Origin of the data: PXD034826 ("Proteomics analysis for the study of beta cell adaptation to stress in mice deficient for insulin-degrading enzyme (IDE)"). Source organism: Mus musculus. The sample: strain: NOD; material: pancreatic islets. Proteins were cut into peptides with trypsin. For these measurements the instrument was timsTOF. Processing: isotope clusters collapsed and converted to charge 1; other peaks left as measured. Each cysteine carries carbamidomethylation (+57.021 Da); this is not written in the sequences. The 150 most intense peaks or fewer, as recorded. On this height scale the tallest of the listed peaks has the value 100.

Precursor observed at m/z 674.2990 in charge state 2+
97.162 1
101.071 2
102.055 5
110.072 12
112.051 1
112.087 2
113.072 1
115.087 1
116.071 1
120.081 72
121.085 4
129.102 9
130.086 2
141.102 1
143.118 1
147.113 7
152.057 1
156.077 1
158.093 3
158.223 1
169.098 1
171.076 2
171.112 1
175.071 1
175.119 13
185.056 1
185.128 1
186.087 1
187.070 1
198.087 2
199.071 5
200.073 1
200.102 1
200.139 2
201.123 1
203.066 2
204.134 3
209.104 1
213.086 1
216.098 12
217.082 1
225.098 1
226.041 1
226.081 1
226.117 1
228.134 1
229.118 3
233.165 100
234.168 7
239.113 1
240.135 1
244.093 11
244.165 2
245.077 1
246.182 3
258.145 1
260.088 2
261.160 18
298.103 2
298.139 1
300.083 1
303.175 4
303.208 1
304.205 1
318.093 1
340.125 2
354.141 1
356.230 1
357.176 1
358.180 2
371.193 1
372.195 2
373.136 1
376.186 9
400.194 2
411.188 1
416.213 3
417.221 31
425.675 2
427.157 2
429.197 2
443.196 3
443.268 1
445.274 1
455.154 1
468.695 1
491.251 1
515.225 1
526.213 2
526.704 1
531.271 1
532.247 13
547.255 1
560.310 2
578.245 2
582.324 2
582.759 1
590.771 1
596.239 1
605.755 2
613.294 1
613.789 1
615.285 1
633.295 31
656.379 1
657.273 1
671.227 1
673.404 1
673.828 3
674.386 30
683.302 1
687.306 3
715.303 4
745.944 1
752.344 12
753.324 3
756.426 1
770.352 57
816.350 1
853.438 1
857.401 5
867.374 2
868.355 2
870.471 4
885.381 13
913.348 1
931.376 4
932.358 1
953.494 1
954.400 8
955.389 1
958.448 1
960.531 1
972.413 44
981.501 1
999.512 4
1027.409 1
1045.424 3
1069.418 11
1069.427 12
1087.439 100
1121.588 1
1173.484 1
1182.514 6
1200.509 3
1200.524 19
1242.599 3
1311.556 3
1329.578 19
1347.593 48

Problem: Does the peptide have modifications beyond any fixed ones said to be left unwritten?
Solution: No modification to report.

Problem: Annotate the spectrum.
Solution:
* 101.071 = imm(Q)
* 110.072 = imm(H)
* 112.087 = imm(R-NH3)
* 120.081 = imm(F)
* 121.085 = imm(F) 13C
* 158.093 = y1-NH3
* 175.071 = int DS-CO
* 175.119 = y1
* 185.056 = int DS-H2O
* 199.071 = int TD-H2O
* 200.073 = int TD-H2O 13C
* 201.123 = int ID-CO
* 203.066 = int DS
* 217.082 = int TD
* 229.118 = int ID
* 233.165 = a2
* 234.168 = a2 13C
* 239.113 = int HT
* 261.160 = b2
* 300.083 = int DSD-H2O
* 303.175 = y2
* 318.093 = int DSD
* 340.125 = int SDH
* 354.141 = int DHT
* 376.186 = b3
* 400.194 = y3-NH3
* 417.221 = y3
* 443.196 = y7++
* 455.154 = int DSDH
* 515.225 = y4-NH3
* 532.247 = y4
* 578.245 = b5
* 615.285 = y5-H2O
* 633.295 = y5
* 687.306 = a6
* 715.303 = b6
* 752.344 = y6-H2O
* 753.324 = y6-NH3
* 770.352 = y6
* 816.350 = b7
* 867.374 = y7-H2O
* 868.355 = y7-NH3
* 885.381 = y7
* 931.376 = b8
* 954.400 = y8-H2O
* 955.389 = y8-NH3
* 972.413 = y8
* 1027.409 = b9-H2O
* 1045.424 = b9
* 1069.427 = y9-H2O
* 1087.439 = y9
* 1173.484 = b10
* 1182.514 = y10-H2O
* 1200.524 = y10
* 1347.593 = prec

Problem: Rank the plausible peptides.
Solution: FIDSDHTDNQR
Reliability: 0.99

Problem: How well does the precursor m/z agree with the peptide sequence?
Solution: Calculated m/z: 674.2998; error: -1.2 ppm.

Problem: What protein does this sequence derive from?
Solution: Protein disulfide-isomerase (P4hb, P09103), residues 292 to 302.

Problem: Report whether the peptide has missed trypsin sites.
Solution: The peptide contains none.